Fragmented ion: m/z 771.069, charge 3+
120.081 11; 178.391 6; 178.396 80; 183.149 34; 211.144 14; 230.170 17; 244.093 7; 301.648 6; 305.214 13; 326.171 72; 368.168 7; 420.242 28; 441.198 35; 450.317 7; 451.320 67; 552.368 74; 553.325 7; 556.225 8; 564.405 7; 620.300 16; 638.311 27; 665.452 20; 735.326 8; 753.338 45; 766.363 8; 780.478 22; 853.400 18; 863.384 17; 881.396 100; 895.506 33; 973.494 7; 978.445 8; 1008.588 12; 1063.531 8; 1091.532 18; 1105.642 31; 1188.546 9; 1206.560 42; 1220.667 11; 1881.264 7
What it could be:
* [TMTpro]-DW[Dioxidation]DQPIDPLDDLTK[TMTpro] - 0.90
Modifications: a TMTpro tag on the N-terminus, dioxidation on W2 and a TMTpro tag on K14; Molecular formula: C90[13C]14H161N19[15N]4O35; Calculated mass: 2310.1877 Da; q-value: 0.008; From protein: Damage response protein 1 (DAP1, Q12091); Residues: 108-121; Measured neutral mass: 2310.185 Da
Fragment matches:
ion	m/z
PI-CO internal	183.149
PI internal	211.144
DQ internal	244.093
intact tag	305.214
PID internal	326.171
b1	420.242
DPLD internal	441.198
y1	451.320
y2	552.368
y7++	553.325
b2-H2O	620.300
b2	638.311
y3	665.452
b3-H2O	735.326
b3	753.338
y4	780.478
a4	853.400
b4-H2O	863.384
b4	881.396
y5	895.506
b5	978.445
y6	1008.588
a6	1063.531
b6	1091.532
y7	1105.642
b7-H2O	1188.546
b7	1206.560
y8	1220.667

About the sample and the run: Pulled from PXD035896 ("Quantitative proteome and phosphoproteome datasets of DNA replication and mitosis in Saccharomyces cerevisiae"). Sample: Saccharomyces cerevisiae. Sample details: strain: W303; material: cells; genotype: wild type; medium: YEPD (yeast extract, peptone, glucose); method: TMT isobaric labelling. Protease used: trypsin. Peptide fragmentation: HCD.